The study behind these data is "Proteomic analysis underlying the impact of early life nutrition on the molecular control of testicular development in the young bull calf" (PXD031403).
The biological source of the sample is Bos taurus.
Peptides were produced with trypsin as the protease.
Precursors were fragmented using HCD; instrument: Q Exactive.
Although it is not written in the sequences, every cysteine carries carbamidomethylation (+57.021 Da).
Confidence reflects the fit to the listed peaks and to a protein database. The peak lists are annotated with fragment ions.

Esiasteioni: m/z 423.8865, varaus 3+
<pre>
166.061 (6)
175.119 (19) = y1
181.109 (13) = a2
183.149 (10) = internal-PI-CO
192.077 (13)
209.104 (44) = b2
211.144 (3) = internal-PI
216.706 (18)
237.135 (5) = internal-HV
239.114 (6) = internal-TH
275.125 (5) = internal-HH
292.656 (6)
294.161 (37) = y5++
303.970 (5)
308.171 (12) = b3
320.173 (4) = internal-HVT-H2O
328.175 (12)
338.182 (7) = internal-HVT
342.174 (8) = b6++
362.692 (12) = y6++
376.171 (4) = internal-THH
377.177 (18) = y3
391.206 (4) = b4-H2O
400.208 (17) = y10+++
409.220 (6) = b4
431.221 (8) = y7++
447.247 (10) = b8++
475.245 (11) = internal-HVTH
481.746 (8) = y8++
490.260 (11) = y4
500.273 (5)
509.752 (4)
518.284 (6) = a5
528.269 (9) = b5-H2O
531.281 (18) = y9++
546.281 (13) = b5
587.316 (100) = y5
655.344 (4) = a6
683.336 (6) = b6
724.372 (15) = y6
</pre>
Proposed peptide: AHVTHHPISDR (toss-up); or AHVTHHPLSDR (toss-up)
The sequence fits with Ile and with Leu.
Precursor neutral mass: 1268.638 Da